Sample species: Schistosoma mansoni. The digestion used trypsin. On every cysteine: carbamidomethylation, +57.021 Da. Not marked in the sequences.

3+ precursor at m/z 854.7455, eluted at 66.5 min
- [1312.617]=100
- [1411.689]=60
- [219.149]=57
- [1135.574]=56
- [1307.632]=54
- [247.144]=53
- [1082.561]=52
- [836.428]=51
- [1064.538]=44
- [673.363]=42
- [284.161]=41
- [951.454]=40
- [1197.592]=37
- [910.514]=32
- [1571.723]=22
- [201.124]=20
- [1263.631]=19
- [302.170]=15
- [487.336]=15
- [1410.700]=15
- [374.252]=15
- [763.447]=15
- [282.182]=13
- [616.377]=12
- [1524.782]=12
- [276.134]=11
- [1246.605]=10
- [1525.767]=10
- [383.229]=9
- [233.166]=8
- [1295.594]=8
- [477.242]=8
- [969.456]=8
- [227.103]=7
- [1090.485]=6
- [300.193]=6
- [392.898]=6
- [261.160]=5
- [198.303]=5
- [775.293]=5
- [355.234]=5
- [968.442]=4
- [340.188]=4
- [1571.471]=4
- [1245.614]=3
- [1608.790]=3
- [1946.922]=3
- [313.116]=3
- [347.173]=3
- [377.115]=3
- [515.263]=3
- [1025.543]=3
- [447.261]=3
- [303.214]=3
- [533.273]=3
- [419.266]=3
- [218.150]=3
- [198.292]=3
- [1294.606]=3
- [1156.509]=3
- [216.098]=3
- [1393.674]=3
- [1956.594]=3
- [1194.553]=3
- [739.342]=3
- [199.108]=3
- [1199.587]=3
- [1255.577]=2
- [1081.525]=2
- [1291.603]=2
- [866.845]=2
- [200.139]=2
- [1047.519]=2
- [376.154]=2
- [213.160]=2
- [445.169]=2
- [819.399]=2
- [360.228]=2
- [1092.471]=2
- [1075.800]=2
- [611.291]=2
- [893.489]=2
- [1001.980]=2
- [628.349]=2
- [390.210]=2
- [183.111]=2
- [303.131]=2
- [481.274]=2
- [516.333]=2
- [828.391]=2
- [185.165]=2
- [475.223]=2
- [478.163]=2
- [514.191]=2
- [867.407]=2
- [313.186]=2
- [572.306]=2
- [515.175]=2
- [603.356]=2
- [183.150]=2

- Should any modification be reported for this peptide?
  Yes, the peptide bears oxidation on M9.

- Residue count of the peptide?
  Number of residues: 22.

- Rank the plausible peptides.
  {"VFLSNTNDM(ox)LVDDGDFFEIAKR": "99%"}

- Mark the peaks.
  185.165 (int(LV-CO)), 200.139 (int(AK)), 213.160 (int(LV)), 216.098 (int(NT)), 219.149 (a2), 233.166 (int(FL-CO)), 247.144 (b2), 261.160 (int(FL)), 303.131 (int(SNT)), 303.214 (y2), 360.228 (b3), 374.252 (y3), 376.154 (int(DM(ox)L)), 377.115 (int(NDM(ox))), 419.266 (a4), 445.169 (int(NTND)), 447.261 (b4), 475.223 (int(DM(ox)LV)), 478.163 (int(TNDM(ox))), 487.336 (y4), 533.273 (y9-NH3^2+), 616.377 (y5), 763.447 (y6), 893.489 (y7-NH3), 910.514 (y7), 1025.543 (y8), 1082.561 (y9), 1194.553 (b21^2+), 1197.592 (y10), 1294.606 (y11-H2O), 1295.594 (y11-NH3), 1312.617 (y11), 1393.674 (y12-H2O), 1411.689 (y12), 1524.782 (y13)
Likely also present: LSVFQALDYPVSAGSR (2+), giving 201.124 (b2), 300.193 (b3), 390.210 (y4), 477.242 (y5), 673.363 (y7), 836.428 (y8), 951.454 (y9), 1064.538 (y10), 1135.574 (y11), 1263.631 (y12), 1410.700 (y13)